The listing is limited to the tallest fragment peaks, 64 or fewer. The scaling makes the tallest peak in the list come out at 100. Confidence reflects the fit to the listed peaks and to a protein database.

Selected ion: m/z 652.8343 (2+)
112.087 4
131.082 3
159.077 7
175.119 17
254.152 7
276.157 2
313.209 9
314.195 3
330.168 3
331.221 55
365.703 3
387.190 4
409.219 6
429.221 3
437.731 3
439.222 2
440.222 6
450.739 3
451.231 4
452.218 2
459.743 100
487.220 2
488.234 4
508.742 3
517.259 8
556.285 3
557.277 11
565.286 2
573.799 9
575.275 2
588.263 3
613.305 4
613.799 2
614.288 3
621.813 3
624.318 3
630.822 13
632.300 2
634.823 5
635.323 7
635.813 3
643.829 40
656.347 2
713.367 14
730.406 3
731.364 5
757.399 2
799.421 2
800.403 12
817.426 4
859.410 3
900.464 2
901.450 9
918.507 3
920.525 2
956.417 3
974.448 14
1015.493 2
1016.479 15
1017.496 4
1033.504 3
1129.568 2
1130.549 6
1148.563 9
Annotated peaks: 175.119 [y1 +R]; 331.221 [y2 +R]; 730.406 [y6]; 365.703 [y6(2+)]; 817.426 [y7 +S]; 409.219 [y7(2+)]; 459.743 [y8(2+) +T]; 1033.504 [y9 +D]; 517.259 [y9(2+)]; 573.799 [y10(2+) +L]; 624.318 [y11(2+) +T]; 159.077 [b2 +GT]; 387.190 [b4 +LD]; 488.234 [b5 +T]; 575.275 [b6 +S]; 632.300 [b7 +G]; 731.364 [b8 +V]; 859.410 [b9 +Q]; 974.448 [b10 +D]; 1130.549 [b11 +R]; 313.209 [y2-H2O]; 314.195 [y2-NH3]; 429.221 [y3-NH3]; 557.277 [y4-NH3]; 656.347 [y5-NH3]; 713.367 [y6-NH3]; 799.421 [y7-H2O]; 800.403 [y7-NH3]; 900.464 [y8-H2O]; 901.450 [y8-NH3]; 450.739 [y8-H2O(2+)]; 451.231 [y8-NH3(2+)]; 1015.493 [y9-H2O]; 1016.479 [y9-NH3]; 508.742 [y9-NH3(2+)]; 1129.568 [y10-NH3]; 565.286 [y10-NH3(2+)]; 254.152 [b3-H2O]; 614.288 [b7-H2O]; 131.082 [a2]; 643.829 [prec-H2O(2+)]; 330.168 [int TLD]; 112.087 [imm R-NH3]
Possible peptides: {"GTLDTSGVQDRR": "very high, 99%"}
Formula: C51H89N19O21; Order taken from the database: none

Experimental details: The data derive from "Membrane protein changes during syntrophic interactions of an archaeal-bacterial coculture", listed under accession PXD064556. The study's record names Nitratidesulfovibrio vulgaris str. Hildenborough and Methanococcus maripaludis S2. Sample conditions: material: whole cells; medium: CCMA medium, anaerobic, 37 °C; time: stationary phase. Proteins were subjected to digestion with trypsin. Fragment spectra were generated by HCD and measured on Orbitrap Exploris 480.